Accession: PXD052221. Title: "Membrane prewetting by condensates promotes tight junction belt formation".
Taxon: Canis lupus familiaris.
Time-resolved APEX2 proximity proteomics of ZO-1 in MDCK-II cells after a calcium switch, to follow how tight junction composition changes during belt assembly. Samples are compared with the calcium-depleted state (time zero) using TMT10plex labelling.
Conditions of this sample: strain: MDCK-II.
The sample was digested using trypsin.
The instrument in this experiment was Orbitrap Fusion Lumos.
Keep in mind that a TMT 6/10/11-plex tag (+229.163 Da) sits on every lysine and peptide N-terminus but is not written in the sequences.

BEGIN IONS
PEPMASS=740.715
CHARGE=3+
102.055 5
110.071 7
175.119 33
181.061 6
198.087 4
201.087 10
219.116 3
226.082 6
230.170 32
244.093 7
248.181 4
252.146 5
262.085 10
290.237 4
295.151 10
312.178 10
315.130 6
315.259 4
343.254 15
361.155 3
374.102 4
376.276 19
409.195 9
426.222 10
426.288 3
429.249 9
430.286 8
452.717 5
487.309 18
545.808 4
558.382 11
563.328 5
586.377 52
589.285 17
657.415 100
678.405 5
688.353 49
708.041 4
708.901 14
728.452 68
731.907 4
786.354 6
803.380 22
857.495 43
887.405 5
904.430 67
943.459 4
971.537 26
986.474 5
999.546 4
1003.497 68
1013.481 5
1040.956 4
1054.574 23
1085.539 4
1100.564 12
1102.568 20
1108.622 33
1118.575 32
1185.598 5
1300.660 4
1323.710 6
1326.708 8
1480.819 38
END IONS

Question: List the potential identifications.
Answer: LSGVAAENM(+15.99)VVTDVYNHR
Reliability: 99%
Not ruled out: -

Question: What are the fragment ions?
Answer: 102.055 -> E immonium, 110.071 -> H immonium, 175.119 -> y1, 201.087 -> int. AE, 226.082 -> int. EN-H2O, 230.170 -> cleaved tag, 244.093 -> int. EN, 262.085 -> int. NM(+15.99), 312.178 -> y2, 315.130 -> int. AEN, 315.259 -> a1, 343.254 -> b1, 361.155 -> int. NM(+15.99)V, 409.195 -> y3-NH3, 426.222 -> y3, 430.286 -> b2, 452.717 -> y7 2+, 487.309 -> b3, 558.382 -> a4, 586.377 -> b4, 589.285 -> y4, 657.415 -> b5, 688.353 -> y5, 728.452 -> b6, 786.354 -> y6-NH3, 803.380 -> y6, 857.495 -> b7, 887.405 -> y7-NH3, 904.430 -> y7, 971.537 -> b8, 986.474 -> y8-NH3, 1003.497 -> y8, 1054.574 -> b9-CH4SO, 1085.539 -> y9-NH3, 1100.564 -> b9-H2O, 1102.568 -> y9, 1118.575 -> b9, 1185.598 -> y10-CH4SO